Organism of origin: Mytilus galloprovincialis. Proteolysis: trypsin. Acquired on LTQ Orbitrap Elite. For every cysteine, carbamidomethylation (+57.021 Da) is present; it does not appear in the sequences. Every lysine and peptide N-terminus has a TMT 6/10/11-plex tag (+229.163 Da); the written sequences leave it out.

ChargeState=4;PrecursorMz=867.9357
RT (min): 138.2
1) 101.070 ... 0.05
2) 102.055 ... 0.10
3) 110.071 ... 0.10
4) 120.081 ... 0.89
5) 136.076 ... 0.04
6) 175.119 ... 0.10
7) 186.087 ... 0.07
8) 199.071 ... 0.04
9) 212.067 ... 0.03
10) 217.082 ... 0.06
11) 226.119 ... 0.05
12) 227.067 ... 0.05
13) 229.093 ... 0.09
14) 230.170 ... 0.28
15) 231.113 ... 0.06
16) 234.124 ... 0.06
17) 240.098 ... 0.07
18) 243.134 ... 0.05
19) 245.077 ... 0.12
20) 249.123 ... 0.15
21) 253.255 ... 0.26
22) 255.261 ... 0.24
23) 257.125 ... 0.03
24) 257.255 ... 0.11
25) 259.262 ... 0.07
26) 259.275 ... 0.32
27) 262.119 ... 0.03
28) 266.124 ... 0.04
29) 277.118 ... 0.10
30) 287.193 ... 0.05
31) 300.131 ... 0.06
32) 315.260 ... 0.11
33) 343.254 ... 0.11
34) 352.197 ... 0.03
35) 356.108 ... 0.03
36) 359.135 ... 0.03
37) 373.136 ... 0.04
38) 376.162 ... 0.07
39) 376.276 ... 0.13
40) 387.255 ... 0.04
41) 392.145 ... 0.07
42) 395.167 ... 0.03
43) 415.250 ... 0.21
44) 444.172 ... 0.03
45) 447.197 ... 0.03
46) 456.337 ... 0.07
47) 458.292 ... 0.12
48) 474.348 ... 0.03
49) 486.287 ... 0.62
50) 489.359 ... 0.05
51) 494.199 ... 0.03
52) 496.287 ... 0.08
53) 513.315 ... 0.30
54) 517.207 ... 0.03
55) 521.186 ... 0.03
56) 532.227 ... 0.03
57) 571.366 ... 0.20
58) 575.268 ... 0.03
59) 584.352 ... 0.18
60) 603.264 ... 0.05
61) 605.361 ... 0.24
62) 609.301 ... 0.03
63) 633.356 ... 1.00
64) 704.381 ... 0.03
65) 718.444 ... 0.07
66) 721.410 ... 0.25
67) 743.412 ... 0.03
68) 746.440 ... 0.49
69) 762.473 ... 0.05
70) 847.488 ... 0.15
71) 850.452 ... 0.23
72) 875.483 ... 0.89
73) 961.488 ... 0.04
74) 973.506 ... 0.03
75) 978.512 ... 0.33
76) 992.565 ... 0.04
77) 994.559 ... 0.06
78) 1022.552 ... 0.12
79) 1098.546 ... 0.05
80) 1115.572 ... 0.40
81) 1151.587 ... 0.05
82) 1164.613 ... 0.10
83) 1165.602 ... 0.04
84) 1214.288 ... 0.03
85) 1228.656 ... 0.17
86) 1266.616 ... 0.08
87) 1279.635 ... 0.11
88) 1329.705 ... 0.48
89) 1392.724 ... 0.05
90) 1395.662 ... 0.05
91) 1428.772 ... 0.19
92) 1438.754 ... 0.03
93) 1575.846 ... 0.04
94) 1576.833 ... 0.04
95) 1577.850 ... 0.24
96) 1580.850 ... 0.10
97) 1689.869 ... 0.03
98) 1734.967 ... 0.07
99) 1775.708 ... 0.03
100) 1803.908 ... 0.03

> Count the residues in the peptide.
Length: 28 residues.

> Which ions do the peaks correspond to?
y1 +R: 175.119
y4 +PQI: 513.315
y5 +A: 584.352
y6 +H: 721.410
y7 +E: 850.452
y8 +Q: 978.512
y9 +H: 1115.572
y10 +L: 1228.656
y11 +T: 1329.705
y12 +V: 1428.772
y13 +F: 1575.846
y14 +N: 1689.869
y17²⁺ +AAN: 973.506
b1 +G: 287.193
b2 +Q: 415.250
b3 +A: 486.287
b4 +F: 633.356
b5 +L: 746.440
b6 +E: 875.483
b7 +F: 1022.552
b8 +E: 1151.587
b9 +D: 1266.616
b10 +E: 1395.662
y4-NH3: 496.287
y6-NH3: 704.381
y8-NH3: 961.488
y9-NH3: 1098.546
a2: 387.255
a3: 458.292
a4: 605.361
a5: 718.444
a6: 847.488
a7: 994.559
int AN: 186.087
int ED-CO: 217.082
int PQ: 226.119
int ED-H2O: 227.067
int NN: 229.093
int NF-CO: 234.124
int LE: 243.134
int ED: 245.077
int EF-CO: 249.123
int AAN: 257.125
int NF: 262.119
int HQ: 266.124
int EF: 277.118
int ANN: 300.131
int TLH: 352.197
int DEQ: 373.136
int NNF: 376.162
int FED: 392.145
int HQE: 395.167
int DEQA: 444.172
int ANNF: 447.197
int EFED: 521.186
int HQEH: 532.227
imm Q: 101.070
imm E: 102.055
imm H: 110.071
imm F: 120.081
cleaved tag: 230.170

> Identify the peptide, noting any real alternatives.
GQAFLEFEDEQAANNFVTLHQEHAPQIR
Match confidence: 99%
Likely interfering peptide: ILDGDTECLIK, 2+, precursor 867.99. Ions: y1 376.276, b2 456.337, y2 489.359, b3 571.366, b5 743.412, y4 762.473, y6 992.565, y8 1164.613, y9 1279.635, y10 1392.724